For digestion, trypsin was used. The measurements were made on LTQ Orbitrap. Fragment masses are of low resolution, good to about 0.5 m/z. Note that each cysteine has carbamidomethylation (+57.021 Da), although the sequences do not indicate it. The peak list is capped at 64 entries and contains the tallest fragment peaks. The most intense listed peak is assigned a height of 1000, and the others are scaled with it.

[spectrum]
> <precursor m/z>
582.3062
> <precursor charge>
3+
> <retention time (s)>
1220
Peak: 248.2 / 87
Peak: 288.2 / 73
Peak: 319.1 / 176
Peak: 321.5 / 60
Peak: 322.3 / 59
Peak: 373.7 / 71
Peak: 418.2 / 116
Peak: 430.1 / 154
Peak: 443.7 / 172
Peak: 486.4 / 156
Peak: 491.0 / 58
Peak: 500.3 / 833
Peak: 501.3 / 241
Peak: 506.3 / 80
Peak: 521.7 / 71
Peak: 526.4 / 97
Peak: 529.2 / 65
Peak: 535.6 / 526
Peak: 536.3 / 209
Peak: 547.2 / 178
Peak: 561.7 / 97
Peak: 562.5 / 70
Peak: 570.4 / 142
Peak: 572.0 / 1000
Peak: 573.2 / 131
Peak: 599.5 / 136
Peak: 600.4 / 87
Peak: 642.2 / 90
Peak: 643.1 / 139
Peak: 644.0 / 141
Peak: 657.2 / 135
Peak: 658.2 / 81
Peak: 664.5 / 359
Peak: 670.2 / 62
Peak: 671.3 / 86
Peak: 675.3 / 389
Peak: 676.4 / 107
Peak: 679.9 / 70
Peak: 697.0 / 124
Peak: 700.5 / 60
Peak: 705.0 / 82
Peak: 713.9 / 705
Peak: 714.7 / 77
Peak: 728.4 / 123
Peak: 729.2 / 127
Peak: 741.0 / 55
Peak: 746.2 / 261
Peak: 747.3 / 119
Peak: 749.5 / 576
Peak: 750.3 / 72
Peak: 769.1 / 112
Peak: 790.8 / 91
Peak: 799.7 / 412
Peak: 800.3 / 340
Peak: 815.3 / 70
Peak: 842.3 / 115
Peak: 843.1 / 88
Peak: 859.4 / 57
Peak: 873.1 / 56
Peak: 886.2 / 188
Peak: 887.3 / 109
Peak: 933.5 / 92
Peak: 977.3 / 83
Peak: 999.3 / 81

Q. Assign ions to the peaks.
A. 500.3: b10 2+, 713.9: b14 2+, 749.5: b15 2+, 535.6: b11 2+, 799.7: b16 2+, 675.3: y6, 664.5: b13 2+, 746.2: y7, 547.2: y5, 319.1: y3, 443.7: b9 2+, 430.1: y8 2+, 747.3: y7 isotope, 418.2: y4, 676.4: y6 isotope, 790.8: b16-H2O 2+, 248.2: y2, 705.0: b14-H2O 2+, 999.3: b10, 373.7: y7 2+, 815.3: b8, 529.2: y5-H2O, 859.4: y8

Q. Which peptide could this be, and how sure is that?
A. AGLHGFTMALAQEVATK (very strong)